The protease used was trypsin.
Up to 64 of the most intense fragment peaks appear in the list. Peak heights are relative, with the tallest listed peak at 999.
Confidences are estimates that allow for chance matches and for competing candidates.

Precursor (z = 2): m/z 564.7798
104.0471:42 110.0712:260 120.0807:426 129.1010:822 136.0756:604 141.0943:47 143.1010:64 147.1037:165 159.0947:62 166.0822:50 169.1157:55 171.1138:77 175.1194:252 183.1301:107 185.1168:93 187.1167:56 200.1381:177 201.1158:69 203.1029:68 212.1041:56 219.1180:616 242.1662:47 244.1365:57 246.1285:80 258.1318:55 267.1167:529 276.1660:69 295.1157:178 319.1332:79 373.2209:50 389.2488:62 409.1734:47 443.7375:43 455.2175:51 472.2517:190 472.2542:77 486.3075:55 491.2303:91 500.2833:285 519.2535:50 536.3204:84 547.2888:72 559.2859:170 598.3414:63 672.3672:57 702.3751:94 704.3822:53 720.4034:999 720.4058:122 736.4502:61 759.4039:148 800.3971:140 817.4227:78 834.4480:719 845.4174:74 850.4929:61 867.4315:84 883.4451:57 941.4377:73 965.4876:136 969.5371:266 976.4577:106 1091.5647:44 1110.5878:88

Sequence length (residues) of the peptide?
The peptide is 9 residues long.

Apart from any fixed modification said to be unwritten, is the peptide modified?
No.

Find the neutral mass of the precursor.
1127.545 Da, from (m/z − 1.00728) × 2.

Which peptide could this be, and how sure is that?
{"YMNPSFITR": "99%"}

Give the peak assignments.
- 175.1194: y1+
- 276.1660: y2+
- 389.2488: y3+
- 536.3204: y4+
- 720.4034: y6+
- 834.4480: y7+
- 965.4876: y8+
- 817.4227: y7-NH3+
- 267.1167: a2+
- 212.1041: int. NP
- 120.0807: Imm-F
- 136.0756: Imm-Y

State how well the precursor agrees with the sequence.
Computed m/z 564.7790, giving +1.5 ppm error.

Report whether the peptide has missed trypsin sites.
None.

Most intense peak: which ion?
m/z 720.4034 corresponds to y6+, i.e. the last 6 residues (PSFITR), charge 1+.